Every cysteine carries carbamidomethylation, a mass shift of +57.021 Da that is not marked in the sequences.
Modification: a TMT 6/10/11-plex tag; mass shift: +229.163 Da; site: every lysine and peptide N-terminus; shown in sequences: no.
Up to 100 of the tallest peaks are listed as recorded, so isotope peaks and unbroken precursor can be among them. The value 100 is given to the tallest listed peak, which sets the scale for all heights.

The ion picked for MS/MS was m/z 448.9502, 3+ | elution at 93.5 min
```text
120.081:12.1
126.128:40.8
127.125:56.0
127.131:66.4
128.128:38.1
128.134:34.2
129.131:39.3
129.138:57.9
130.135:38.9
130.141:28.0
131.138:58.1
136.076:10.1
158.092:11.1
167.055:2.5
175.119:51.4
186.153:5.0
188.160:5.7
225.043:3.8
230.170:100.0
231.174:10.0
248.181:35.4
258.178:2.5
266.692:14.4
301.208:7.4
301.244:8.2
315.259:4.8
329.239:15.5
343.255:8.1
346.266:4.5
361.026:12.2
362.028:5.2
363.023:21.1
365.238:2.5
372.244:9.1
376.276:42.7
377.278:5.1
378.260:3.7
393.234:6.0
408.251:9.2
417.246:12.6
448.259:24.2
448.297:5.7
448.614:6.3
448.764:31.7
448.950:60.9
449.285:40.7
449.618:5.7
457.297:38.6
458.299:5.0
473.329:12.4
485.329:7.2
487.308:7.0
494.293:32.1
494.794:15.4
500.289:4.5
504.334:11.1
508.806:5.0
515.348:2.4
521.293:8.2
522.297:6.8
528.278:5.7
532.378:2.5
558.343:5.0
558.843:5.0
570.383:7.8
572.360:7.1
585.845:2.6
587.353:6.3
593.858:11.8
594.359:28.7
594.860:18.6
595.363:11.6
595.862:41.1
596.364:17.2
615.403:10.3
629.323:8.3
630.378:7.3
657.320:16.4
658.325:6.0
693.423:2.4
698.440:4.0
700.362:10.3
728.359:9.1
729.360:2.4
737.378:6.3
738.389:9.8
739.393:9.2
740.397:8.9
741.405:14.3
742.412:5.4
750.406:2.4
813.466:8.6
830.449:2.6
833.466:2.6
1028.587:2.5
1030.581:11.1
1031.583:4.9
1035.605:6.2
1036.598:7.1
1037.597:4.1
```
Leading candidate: VQLQDRK
Probability correct: 0.95
Modified residues: only the fixed ones
Chemical formula: C53[13C]8H107N15[15N]2O16
Monoisotopic mass: 1343.8291 Da
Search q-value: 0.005
Protein: Thioredoxin reductase 2, mitochondrial (TXNRD2, Q9NNW7)
Protein positions: 145-151
Taxon: Homo sapiens
Neutral mass: 1343.829 Da
Residues whose order the peaks leave open: none
Peak assignments: y1 = 376.276, y2 = 532.378, y2^2+ = 266.692, y6^2+ = 508.806, b1 = 329.239, b2 = 457.297, b3 = 570.383, b4 = 698.440, b5 = 813.466, y2-NH3 = 515.348, y2-NH3^2+ = 258.178, y3-NH3 = 630.378, y6-NH3^2+ = 500.289, a1 = 301.244, parent^3+ = 448.950, cleaved tag = 230.170, reporter ion = 126.128, reporter ion = 127.125, reporter ion = 127.131, reporter ion = 128.128, reporter ion = 128.134, reporter ion = 129.131, reporter ion = 129.138, reporter ion = 130.135, reporter ion = 130.141, reporter ion = 131.138, cleaved tag 13C = 231.174, y1 13C = 377.278, parent^3+ 13C = 449.285, parent^3+ 13C2 = 449.618, b2 13C = 458.299

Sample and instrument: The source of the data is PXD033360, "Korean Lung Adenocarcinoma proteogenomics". Species: Homo sapiens. The sample: material: lung tissue; clinical group: never-smoker lung adenocarcinoma without EGFR or ALK alteration; extract: tryptic peptides, high-pH reversed-phase fraction, global proteome; fraction: 8. Peptides were produced with trypsin as the protease. Note that the data were acquired on Q Exactive with HCD fragmentation.